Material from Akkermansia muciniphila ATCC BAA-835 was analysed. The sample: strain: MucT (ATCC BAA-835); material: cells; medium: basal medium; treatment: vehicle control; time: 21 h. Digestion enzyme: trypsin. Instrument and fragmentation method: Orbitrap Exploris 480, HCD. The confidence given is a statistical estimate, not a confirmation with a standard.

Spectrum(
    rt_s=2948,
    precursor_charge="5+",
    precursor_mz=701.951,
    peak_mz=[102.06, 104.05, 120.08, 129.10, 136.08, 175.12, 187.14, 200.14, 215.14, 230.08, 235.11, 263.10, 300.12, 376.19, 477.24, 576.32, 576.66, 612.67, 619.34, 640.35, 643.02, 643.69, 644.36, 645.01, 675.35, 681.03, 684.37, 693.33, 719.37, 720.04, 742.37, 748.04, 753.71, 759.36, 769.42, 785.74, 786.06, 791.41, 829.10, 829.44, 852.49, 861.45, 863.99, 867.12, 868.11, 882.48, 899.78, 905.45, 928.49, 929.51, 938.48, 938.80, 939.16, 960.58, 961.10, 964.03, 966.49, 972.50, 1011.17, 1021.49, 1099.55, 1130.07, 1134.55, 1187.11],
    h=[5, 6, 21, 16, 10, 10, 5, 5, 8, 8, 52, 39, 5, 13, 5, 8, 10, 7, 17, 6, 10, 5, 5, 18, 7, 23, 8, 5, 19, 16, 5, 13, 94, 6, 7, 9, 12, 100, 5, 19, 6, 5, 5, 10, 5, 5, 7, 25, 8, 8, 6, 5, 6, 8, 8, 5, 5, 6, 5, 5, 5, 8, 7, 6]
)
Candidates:
#1 DFLTDTVDNIICDNAETTEHMRAIAGKISRR (prob. 0.99)
Chemical formula: C146H241N45O51S2; Theoretical neutral mass: 3504.7090 Da; Explained intensity: 65%; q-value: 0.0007; Precursor neutral mass: 3504.719 Da; Stretches of unproven order: D1-F2, D5-T6, T17-R30
Peak labels: immonium E (102.06), immonium M (104.05), immonium F (120.08), y1+ (175.12), LT-CO internal (187.14), LT internal (215.14), DN internal (230.08), a2+ (235.11), b2+ (263.10), b3+ (376.19), b4+ (477.24), y15+++ (576.32), y15+++ 13C (576.66), y16+++ (619.34), y17+++ (643.02), y18+++ (681.03), y19+++ (719.37), y20+++ (753.71), y21+++ (791.41), y22+++ (829.10), y15++ (863.99), y23+++ (867.12), y24+++ (905.45), y16++ (928.49), y25+++ (938.48), y17++ (964.03), y20++ (1130.07), b10+ (1134.55)